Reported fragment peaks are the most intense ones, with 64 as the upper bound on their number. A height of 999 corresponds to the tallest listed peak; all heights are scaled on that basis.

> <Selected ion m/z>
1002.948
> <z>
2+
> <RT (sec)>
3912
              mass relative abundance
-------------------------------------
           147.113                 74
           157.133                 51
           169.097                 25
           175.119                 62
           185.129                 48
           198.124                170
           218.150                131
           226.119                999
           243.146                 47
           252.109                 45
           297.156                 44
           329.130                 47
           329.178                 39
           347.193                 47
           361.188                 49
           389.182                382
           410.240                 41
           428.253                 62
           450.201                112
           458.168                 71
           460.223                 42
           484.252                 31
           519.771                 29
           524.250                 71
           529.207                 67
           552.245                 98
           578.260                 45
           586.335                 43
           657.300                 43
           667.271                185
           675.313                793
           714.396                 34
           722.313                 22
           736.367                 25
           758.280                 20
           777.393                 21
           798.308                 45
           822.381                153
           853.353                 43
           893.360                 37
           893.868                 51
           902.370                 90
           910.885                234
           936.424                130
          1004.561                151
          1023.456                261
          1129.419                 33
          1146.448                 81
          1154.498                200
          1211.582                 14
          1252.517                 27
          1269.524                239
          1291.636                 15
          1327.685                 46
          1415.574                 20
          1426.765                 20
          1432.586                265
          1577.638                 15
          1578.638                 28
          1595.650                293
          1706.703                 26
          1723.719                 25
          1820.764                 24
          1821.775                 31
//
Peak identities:
147.113 → y1+ +K
218.150 → y2+ +A
347.193 → y3+ +E
450.201 → y4+ +C
578.260 → y5+ +Q
675.313 → y6+ +P
822.381 → y7+ +F
936.424 → y8+ +N
1023.456 → y9+ +S
1154.498 → y10+ +M
1269.524 → y11+ +D
1432.586 → y12+ +Y
1595.650 → y13+ +Y
1723.719 → y14+ +Q
1820.764 → y15+ +P
910.885 → y15++
185.129 → b2+ +IA
410.240 → b4+ +PQ
736.367 → b6+ +YY
657.300 → y6-H2O+
1415.574 → y12-NH3+
1577.638 → y13-H2O+
1578.638 → y13-NH3+
853.353 → y14-H2O++
902.370 → y15-NH3++
157.133 → a2+
169.097 → internal AP
198.124 → internal PQ-CO
226.119 → internal PQ
297.156 → internal APQ
329.130 → internal PQC
389.182 → internal PQY
458.168 → internal PQCE
460.223 → internal APQY
529.207 → internal PQCEA
552.245 → internal PQYY
667.271 → internal PQYYD
798.308 → internal PQYYDM
1821.775 → y15+ 13C
Suggested sequence: IAPQYYDMSNFPQCEAK
ID confidence: 0.99
Matched intensity: 84%
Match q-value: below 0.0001
Protein: ATP-dependent RNA helicase DHX15 (Dhx15, O35286)
Taxon: Mus musculus
Order not shown by the fragments: I1-A2

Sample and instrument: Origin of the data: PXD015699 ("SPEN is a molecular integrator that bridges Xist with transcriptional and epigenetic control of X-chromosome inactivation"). The sample was taken from Mus musculus. Enzymatic digestion was performed using trypsin. Spectra from Q Exactive HF-X, fragmentation method HCD.